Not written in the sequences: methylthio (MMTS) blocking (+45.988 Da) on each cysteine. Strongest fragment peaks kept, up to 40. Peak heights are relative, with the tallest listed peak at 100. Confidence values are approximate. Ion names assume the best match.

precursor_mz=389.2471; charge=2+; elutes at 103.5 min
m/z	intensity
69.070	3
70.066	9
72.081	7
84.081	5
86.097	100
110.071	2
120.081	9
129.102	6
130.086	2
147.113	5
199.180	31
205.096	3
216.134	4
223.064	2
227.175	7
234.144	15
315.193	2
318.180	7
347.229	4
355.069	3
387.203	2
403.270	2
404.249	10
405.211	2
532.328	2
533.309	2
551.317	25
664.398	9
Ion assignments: imm(K-17) = 84.08, imm(L/I) = 86.10, imm(F) = 120.08, y1-18 = 129.10, y1-17 = 130.09, y1 = 147.11, a2 = 199.18, internal FG = 205.10, y2-18 = 216.13, b2 = 227.18, y2 = 234.14, internal LFG = 318.18, y3 = 347.23, y4 = 404.25, internal FGLS = 405.21, y5-18 = 533.31, y5 = 551.32, y6 = 664.40
Best candidate: ILFGLSK
Match confidence: 0.90
Other candidates: LLFGLSK - 0.05
PTMs: none | Calculated monoisotopic mass: 776.4796 Da | Error: +0.0 ppm | Intensity explained: 88% | Residues whose order the peaks leave open: none

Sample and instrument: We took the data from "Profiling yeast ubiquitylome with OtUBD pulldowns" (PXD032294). The sample comes from Saccharomyces cerevisiae. Yeast grown in YPD to mid-log phase and lysed by cryogrinding with NEM. Lysate was native or urea-denatured, then pulled down with OtUBD or control resin and eluted with glycine pH 2.5. Proteins were MMTS-alkylated, trypsin-digested and analysed by LC-MS/MS on a Q Exactive. The sample: material: whole cell lysate, affinity pulldown eluate; medium: YPD; time: mid-exponential phase. Cleaved with trypsin. The mass spectrometer was Q Exactive.